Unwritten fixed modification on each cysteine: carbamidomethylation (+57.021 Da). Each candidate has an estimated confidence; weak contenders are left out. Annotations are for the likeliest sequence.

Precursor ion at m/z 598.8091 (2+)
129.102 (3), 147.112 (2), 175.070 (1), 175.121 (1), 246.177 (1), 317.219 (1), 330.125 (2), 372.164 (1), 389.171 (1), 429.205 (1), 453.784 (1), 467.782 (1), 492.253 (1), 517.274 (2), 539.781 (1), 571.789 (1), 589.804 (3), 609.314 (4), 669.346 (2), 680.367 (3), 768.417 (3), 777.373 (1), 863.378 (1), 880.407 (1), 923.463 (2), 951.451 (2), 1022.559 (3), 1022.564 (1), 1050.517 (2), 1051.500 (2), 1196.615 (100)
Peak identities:
- y1, 147.11
- y2, 246.18
- y3, 317.22
- y5, 609.31
- y6, 680.37
- y9, 1022.56
- b2, 175.07
- b4, 389.17
- b8, 880.41
- b9, 951.45
- b10, 1050.52
- y1-H2O, 129.10
- b8-NH3, 863.38
- precursor-H2O++, 589.80
- precursor, 1196.62
Best hit: SSVDKAYEAVK
Confidence: 99%
Theoretical neutral mass: 1195.6085 Da
Share of listed intensity explained: 84%
Neutral mass: 1195.604 Da
Order not fixed by the main ion series: V3-D4, Y7-E8

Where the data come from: Recorded for this sample: organism: Schwanniomyces etchellsii; strain: CECT 11406; material: yeast cells. Proteolytic enzyme: trypsin. Run on TripleTOF 6600+.